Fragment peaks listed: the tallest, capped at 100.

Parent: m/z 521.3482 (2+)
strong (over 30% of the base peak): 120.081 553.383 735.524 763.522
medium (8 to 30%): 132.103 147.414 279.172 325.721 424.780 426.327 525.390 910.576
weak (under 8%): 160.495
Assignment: RVVVVPLFL, probability 99%
Mods: none; Calculated monoisotopic mass: 1040.6746 Da; Cleavages seen: 4 of 8; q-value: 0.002; Measured neutral mass: 1040.682 Da; Termini: one end was not made by the enzyme
Peak identities: 120.081 = immonium F, 763.522 = b7+, 553.383 = b5+, 735.524 = a7+, 279.172 = y2+, 132.103 = y1+, 325.721 = b6++, 525.390 = a5+

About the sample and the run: The sample derives from Desulfofundulus sp. TPOSR. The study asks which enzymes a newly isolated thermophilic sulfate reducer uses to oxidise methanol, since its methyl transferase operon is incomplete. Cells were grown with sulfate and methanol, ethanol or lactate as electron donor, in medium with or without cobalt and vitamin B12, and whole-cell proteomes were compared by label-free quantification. The protease used was trypsin. Acquired on Orbitrap Exploris 480 with HCD.